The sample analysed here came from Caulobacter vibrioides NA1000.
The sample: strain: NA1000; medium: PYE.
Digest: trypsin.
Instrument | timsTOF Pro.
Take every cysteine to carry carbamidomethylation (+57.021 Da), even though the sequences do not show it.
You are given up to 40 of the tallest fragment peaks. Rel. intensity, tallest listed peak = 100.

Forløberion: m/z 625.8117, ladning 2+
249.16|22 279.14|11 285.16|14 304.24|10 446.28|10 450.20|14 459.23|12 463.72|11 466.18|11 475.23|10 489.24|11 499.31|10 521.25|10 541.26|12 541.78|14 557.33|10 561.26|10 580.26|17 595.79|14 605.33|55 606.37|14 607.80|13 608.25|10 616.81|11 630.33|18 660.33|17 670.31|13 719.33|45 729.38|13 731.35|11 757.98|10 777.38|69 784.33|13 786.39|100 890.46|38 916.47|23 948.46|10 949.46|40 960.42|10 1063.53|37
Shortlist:
  STLYGDGPVWR (confidence 0.90)
Mods: none | Monoisotopic mass: 1249.6091 Da | Intensity explained: 21% | Bond coverage: 3 of 10 | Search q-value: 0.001 | Protein's organism: Caulobacter vibrioides | Precursor neutral mass: 1249.609 Da | Order taken from the database: S1-L3, G5-G7, P8-R11
Explained peaks: {"y7+": 786.39, "y8+": 949.46, "parent-H2O++": 616.81, "y8++": 475.23, "y4+": 557.33}